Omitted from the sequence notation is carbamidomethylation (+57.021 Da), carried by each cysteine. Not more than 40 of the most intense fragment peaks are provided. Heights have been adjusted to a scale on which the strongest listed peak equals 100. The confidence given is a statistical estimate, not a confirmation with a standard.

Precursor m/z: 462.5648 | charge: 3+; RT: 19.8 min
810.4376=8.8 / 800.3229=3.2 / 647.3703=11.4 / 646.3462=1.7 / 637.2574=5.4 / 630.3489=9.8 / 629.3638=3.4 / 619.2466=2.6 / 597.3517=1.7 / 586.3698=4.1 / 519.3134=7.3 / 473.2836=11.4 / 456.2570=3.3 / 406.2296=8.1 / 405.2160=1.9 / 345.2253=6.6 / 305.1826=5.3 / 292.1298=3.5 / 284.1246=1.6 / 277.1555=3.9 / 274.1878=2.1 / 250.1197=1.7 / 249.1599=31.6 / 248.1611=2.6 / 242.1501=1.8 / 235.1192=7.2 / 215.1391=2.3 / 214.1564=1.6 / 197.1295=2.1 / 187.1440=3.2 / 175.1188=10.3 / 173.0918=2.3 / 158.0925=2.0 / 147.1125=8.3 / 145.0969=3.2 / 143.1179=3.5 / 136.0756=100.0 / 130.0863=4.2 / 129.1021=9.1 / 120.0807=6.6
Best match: HPGESEYLQAVR (near certain)
Modifications: none | Elemental formula: C60H92N18O20 | Calculated mass: 1384.6735 Da | Mass error: -0.7 ppm | Bond coverage: 7 of 11 | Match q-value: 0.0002 | Order not shown by the fragments: H1-P2, G3-E6
Peak annotations:
175.1188: y(1)
274.1878: y(2)
345.2253: y(3)
473.2836: y(4)
586.3698: y(5)
235.1192: b(2)
637.2574: b(6)
800.3229: b(7)
158.0925: y(1)-NH3
456.2570: y(4)-NH3
619.2466: b(6)-H2O
214.1564: int. LQ-CO
242.1501: int. LQ
284.1246: int. PGE
136.0756: imm(Y)
Looks chimeric with: LYQLTGTK (2+), giving y(1) 147.1125, y(2) 248.1611, b(2) 277.1555, y(3) 305.1826, b(3) 405.2160, y(4) 406.2296, y(5) 519.3134, y(6) 647.3703, y(7) 810.4376

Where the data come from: Digestion of the proteins employed trypsin. The instrument in this experiment was Q Exactive HF; ions were fragmented by HCD.